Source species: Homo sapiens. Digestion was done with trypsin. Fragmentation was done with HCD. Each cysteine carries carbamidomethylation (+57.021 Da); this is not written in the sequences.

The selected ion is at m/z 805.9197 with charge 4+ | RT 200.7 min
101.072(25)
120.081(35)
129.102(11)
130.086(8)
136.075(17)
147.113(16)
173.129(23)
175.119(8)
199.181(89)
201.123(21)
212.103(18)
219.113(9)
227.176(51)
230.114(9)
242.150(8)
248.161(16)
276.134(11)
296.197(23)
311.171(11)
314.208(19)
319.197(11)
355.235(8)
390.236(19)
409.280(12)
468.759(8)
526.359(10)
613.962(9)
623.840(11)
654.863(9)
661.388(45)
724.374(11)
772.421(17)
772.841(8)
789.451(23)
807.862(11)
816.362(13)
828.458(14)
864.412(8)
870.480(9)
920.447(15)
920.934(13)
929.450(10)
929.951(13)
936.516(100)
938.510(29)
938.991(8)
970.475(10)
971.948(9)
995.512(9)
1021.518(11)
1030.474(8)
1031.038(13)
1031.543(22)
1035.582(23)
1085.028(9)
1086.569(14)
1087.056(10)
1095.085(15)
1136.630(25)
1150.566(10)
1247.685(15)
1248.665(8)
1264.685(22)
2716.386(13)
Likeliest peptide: LLSLVDSAGQRDETGNNSVQTVFQGTLAATK
Conf.: 90%
Elemental formula: C136H226N40O50
Monoisotopic mass: 3219.6371 Da
Share of listed intensity explained: 69%
Bond coverage: 14 of 30
Protein match: E3 ubiquitin-protein ligase RNF213 (RNF213, Q63HN8)
Precursor neutral mass: 3219.650 Da
Fragment annotation: 101.07: imm Q | 120.08: imm F | 129.10: y1-H2O | 130.09: y1-NH3 | 147.11: y1 | 173.13: int. LS-CO | 199.18: a2 | 201.12: int. LS | 212.10: int. QT-H2O | 227.18: b2 | 230.11: int. QT | 248.16: y2 | 276.13: int. FQ | 296.20: b3-H2O | 314.21: b3 | 319.20: y3 | 390.24: y4 | 409.28: b4-H2O | 468.76: y9²⁺ | 526.36: b5 | 623.84: y12-H2O²⁺ | 661.39: y7 | 772.42: y8-NH3 | 789.45: y8 | 920.45: b18-H2O²⁺ | 920.93: b18-NH3²⁺ | 929.45: b18²⁺ | 929.95: b18²⁺+i | 936.52: y9 | 970.48: b19-NH3²⁺ | 1035.58: y10 | 1085.03: b21-NH3²⁺ | 1136.63: y11 | 1264.69: y12